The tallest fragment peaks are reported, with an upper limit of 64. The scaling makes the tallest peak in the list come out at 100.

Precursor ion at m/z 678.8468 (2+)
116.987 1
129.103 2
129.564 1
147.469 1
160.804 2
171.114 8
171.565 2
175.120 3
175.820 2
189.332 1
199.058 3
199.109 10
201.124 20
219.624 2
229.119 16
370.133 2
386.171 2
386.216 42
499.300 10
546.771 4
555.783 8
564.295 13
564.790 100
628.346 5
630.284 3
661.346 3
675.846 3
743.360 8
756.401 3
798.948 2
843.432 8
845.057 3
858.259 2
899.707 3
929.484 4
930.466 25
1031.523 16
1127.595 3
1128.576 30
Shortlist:
#1 VEPTSSQQ(+0.98)IPNR [95%]
Modified residues: deamidation on Q8 | Elemental formula: C56H93N17O22 | Intensity explained: 81% | Cleavages seen: 9 of 11 | Protein match: Probable methyltransferase-like protein 25 (METTL25, Q8N6Q8) | Protein positions: 323-334 | Residues the ladder does not order: V1-E2, P10-N11
Fragment annotation: 175.120 y1 +R | 386.216 y3 +PN | 499.300 y4 +I | 628.346 y5 +Q(+0.98) | 756.401 y6 +Q | 843.432 y7 +S | 930.466 y8 +S | 1031.523 y9 +T | 1128.576 y10 +P | 564.790 y10²⁺ | 229.119 b2 +VE | 555.783 y10-H2O²⁺ | 201.124 a2 | 171.114 int(PT-CO) | 199.109 int(PT)

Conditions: Source species: Homo sapiens. The peptide ions were fragmented by HCD.